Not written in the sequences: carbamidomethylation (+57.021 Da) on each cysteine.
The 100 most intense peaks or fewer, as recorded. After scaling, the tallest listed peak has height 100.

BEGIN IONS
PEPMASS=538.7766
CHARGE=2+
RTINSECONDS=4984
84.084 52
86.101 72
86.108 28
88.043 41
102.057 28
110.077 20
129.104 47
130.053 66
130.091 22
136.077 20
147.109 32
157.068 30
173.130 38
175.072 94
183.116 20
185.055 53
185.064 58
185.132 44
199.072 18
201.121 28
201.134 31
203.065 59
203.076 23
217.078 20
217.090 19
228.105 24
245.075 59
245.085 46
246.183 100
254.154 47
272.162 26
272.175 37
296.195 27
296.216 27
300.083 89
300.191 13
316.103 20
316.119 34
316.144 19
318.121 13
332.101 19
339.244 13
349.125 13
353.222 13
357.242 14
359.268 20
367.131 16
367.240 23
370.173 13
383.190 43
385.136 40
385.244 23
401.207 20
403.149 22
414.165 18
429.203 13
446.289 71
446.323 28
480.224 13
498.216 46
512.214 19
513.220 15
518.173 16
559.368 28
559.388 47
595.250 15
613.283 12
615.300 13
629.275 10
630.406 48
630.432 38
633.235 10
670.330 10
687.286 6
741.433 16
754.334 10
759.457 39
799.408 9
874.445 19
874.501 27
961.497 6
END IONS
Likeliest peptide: DSDEAISIVK - firm, 99%
Modifications: none
Matched intensity: 33%
Bond coverage: 7 of 9
Precursor neutral mass: 1075.539 Da
Labelled peaks:
246.183  y2+
175.072  a2+
300.083  b3-H2O+
446.289  y4+
203.065  b2+
185.055  b2-H2O+
630.406  y6+
129.104  y1-H2O+
559.388  y5+
759.457  y7+
874.501  y8+
272.162  internal AIS
385.244  internal AISI
403.149  internal SDEA
359.268  y3+
518.173  b5+
300.191  internal SIV

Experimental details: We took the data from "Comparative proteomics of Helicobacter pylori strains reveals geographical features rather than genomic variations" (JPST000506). The sample: organism: Helicobacter pylori. Digestion protease: trypsin.